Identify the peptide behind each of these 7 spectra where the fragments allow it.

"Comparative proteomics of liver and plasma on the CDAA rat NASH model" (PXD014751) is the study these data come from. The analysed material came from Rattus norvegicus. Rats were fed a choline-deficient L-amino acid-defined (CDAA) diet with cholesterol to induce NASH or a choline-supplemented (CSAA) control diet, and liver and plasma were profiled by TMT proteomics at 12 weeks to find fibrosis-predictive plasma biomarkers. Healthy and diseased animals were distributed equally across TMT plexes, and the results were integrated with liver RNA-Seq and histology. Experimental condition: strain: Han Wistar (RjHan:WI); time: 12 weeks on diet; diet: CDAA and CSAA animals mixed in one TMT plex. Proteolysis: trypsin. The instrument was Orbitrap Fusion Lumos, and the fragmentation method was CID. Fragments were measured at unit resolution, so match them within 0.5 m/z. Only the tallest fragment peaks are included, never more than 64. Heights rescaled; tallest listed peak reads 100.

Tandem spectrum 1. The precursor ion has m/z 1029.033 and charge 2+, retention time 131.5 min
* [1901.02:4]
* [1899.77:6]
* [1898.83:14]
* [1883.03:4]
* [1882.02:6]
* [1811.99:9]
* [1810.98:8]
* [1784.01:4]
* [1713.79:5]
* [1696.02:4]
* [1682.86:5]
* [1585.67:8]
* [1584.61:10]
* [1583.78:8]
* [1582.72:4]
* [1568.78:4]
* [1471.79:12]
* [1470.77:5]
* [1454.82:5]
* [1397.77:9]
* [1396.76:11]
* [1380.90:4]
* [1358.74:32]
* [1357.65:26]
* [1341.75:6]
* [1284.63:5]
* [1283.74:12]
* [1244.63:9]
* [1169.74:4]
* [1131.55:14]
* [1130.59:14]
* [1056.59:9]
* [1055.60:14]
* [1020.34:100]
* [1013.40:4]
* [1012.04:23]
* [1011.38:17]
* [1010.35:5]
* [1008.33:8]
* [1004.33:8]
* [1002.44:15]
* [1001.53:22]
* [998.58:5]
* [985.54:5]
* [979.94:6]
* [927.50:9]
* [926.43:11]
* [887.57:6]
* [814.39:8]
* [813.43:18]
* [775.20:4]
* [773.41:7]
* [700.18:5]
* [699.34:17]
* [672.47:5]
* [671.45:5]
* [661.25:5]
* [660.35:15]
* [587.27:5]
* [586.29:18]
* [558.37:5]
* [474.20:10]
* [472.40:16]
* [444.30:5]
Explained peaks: none
Peptide: no reliable match

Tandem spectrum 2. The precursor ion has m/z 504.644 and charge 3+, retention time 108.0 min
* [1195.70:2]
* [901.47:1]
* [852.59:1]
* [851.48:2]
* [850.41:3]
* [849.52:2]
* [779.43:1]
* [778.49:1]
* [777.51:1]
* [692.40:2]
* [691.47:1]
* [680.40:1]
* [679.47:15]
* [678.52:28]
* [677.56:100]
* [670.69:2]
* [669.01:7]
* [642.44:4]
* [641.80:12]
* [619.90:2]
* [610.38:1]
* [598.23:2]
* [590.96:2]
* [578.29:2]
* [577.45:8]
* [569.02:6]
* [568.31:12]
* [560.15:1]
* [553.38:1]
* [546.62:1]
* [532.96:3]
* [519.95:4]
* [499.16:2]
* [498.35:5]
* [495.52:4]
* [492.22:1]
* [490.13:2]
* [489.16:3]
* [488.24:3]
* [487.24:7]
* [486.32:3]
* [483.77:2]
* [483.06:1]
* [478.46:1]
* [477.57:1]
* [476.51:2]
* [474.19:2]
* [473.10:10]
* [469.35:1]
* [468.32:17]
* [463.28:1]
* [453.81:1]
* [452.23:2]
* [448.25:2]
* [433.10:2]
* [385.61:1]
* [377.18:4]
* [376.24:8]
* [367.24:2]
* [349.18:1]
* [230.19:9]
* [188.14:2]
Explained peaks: 367.24 is y2^2; 376.24 is y1; 468.32 is y4^2; 532.96 is y5^2; 568.31 is y6^2; 577.45 is b3; 578.29 is b3 isotope
Peptide: (tmt)-FAEAMK(tmt)K(tmt) (high, 95%)
Theoretical neutral mass: 1510.9150 Da; Protein: Succinate-semialdehyde dehydrogenase, mitochondrial (Aldh5a1, P51650)

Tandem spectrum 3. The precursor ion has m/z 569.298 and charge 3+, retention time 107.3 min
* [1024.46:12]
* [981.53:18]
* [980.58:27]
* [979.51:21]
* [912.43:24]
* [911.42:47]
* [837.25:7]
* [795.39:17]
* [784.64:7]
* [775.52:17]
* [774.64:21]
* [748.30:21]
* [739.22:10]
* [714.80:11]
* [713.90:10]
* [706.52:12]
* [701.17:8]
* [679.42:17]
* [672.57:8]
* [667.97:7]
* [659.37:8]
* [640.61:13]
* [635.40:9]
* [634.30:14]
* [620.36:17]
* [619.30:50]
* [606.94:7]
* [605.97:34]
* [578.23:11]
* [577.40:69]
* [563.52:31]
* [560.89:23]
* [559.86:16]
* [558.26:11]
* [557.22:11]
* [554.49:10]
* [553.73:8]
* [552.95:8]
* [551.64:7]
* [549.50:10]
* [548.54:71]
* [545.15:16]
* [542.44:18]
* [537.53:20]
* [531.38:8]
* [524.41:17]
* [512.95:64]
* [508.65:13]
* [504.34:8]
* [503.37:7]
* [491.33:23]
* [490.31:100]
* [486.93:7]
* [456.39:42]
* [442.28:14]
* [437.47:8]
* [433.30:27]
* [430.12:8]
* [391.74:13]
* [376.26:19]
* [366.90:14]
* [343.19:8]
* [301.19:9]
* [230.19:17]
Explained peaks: none
Peptide: unidentified

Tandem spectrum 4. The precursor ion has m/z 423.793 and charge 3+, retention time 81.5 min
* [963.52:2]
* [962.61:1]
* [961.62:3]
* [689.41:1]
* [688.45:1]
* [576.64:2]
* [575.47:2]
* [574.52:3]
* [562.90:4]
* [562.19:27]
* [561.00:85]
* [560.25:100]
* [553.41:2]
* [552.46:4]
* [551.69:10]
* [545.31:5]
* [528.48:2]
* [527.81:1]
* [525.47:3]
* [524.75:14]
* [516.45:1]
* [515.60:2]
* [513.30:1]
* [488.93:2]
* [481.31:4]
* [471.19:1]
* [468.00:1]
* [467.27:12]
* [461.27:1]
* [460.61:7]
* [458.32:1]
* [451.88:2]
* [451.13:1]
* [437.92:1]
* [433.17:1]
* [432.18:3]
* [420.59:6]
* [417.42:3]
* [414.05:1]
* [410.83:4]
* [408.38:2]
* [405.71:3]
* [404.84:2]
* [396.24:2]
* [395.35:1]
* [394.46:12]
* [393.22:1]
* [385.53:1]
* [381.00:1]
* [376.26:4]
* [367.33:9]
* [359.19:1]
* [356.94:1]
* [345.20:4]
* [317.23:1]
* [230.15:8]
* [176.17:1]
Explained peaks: none
Peptide: no reliable match

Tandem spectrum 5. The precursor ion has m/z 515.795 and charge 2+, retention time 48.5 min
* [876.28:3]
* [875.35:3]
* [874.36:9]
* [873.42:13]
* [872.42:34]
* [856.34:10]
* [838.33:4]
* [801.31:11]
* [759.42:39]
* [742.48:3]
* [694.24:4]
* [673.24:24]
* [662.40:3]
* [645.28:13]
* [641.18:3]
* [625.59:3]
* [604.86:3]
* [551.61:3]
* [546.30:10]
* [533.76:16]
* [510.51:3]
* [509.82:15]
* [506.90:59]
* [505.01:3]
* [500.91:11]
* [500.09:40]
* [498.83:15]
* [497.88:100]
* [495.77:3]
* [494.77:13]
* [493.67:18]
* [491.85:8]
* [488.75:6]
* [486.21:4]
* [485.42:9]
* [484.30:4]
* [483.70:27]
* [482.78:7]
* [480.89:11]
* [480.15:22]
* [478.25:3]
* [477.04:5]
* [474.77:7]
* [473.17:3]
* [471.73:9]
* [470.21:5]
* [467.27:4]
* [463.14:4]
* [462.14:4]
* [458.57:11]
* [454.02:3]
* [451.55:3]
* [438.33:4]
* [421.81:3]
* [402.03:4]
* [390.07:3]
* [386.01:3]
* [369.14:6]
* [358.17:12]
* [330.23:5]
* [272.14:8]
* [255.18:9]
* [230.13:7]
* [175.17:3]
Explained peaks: 175.17 is y1; 272.14 is y2; 330.23 is a1; 358.17 is b1; 369.14 is y3-17; 386.01 is y3; 485.42 is y4; 506.90 is parent-18^2; 546.30 is b3; 645.28 is b4; 673.24 is y6; 759.42 is b5; 838.33 is b6-18; 856.34 is b6
Peptide: (tmt)-QSTVNPR (moderate, 65%)

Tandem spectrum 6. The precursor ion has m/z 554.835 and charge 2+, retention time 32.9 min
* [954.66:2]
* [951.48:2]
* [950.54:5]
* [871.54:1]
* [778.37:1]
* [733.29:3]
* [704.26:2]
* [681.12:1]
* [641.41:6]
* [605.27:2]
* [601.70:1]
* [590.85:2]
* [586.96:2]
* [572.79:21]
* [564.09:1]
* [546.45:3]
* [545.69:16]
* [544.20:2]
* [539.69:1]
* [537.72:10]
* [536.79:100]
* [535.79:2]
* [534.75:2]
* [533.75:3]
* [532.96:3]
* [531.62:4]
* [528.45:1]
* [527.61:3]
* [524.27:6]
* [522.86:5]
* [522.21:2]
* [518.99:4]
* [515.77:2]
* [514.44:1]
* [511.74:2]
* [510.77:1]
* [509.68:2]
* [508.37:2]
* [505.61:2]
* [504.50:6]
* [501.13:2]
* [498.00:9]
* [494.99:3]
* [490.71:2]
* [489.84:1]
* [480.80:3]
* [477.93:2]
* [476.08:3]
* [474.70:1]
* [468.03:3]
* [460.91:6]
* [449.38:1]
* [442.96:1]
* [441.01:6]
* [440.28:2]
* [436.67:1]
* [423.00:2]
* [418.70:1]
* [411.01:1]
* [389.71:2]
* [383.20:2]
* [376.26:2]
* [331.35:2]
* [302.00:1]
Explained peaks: 545.69 is parent-18^2; 641.41 is b4
Peptide: (tmt)-TPGRHRR (very low, 25%)

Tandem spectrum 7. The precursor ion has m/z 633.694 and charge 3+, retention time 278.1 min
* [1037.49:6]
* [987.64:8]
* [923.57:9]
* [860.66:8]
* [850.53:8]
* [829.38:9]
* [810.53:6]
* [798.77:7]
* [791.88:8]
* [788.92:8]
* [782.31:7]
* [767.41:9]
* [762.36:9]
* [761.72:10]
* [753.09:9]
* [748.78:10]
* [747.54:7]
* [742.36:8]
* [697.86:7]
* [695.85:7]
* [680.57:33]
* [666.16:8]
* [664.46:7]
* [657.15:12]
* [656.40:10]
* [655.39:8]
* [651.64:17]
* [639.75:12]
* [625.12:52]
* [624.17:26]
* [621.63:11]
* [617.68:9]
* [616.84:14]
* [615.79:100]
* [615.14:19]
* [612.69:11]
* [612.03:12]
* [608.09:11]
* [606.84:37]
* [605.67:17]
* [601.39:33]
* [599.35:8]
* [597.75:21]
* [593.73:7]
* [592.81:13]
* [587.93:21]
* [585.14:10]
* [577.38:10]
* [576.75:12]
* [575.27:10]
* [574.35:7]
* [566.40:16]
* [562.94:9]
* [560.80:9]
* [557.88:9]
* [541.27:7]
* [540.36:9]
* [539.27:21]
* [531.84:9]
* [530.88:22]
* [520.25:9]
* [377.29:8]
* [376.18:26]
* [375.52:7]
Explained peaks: none
Peptide: no confident match